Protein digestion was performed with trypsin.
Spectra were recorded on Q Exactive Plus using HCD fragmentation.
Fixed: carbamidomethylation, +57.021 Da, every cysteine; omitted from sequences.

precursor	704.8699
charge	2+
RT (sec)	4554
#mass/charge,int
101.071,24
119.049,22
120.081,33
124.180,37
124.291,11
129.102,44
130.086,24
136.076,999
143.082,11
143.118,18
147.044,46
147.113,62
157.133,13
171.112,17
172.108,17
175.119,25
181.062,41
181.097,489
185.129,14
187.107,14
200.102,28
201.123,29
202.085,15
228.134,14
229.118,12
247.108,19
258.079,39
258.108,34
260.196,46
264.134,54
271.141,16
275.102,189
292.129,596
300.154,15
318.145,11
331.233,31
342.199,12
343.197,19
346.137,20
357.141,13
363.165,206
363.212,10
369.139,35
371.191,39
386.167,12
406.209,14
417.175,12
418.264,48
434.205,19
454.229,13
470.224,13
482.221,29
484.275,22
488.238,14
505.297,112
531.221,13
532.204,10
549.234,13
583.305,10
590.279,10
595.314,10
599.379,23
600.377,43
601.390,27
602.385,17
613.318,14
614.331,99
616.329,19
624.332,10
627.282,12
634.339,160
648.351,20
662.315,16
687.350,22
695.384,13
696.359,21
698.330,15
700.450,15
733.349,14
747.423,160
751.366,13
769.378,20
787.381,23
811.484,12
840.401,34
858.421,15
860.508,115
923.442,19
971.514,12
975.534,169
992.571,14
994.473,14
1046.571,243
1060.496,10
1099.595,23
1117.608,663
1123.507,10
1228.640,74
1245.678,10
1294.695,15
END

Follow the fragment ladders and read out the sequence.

The precursor's neutral mass is 1407.725 Da, given m/z 704.8699 and charge 2+.

Start at 19.018 (water plus a proton) and follow the y series from the C-terminus:
y1 147.113: +128.095 = K
y2 260.196: +113.083 = L/I
y3 331.233: +71.037 = A
y4 418.264: +87.031 = S
y5 505.297: +87.033 = S
y6 634.339: +129.042 = E
y7 747.423: +113.084 = L/I
y8 860.508: +113.085 = L/I
y9 975.534: +115.026 = D
y10 1046.571: +71.037 = A
y11 1117.608: +71.037 = A
Between the last y ion and the whole peptide (MH+): 291.12 = maybe Q + Y; order not shown

b-ion ladder, read starting at the N-terminus, from a single proton (1.007):
b2 292.129: +291.122 = maybe Q + Y; order not shown
b3 363.165: +71.036 = A
b4 434.205: +71.040 = A
b5 549.234: +115.029 = D
b6 662.315: +113.081 = L/I

Reading, N- to C-terminus: <gap 291.122>AADLLESSALK (unresolved stretches are given as masses). Leu and Ile weigh the same, so both are written L.

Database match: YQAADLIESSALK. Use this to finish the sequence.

YQ weighs 291.122, for the gap of 291.122.
Its calculated mass is 1407.725 Da, and the precursor gives 1407.725.

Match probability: 99%
Annotation: 101.071 is imm Q, 129.102 is y1-H2O, 130.086 is y1-NH3, 136.076 is imm Y, 143.082 is int AA, 147.113 is y1, 157.133 is int AL-CO, 172.108 is int QA-CO, 185.129 is int AL, 200.102 is int QA, 201.123 is int DL-CO, 229.118 is int DL, 258.108 is int AAD, 260.196 is y2, 264.134 is a2, 271.141 is int QAA, 275.102 is b2-NH3, 292.129 is b2, 300.154 is int ADL, 331.233 is y3, 342.199 is int DLI, 346.137 is b3-NH3, 363.165 is b3, 371.191 is int AADL, 386.167 is int QAAD, 406.209 is a4, 417.175 is b4-NH3, 418.264 is y4, 434.205 is b4, 505.297 is y5, 531.221 is b5-H2O, 532.204 is b5-NH3, 549.234 is b5, 614.331 is y12-H2O++, 616.329 is y6-H2O, 634.339 is y6, 662.315 is b6, 696.359 is parent-NH3++, 747.423 is y7, 860.508 is y8, 975.534 is y9, 1046.571 is y10, 1060.496 is b10-H2O, 1099.595 is y11-H2O, 1117.608 is y11, 1228.640 is y12-NH3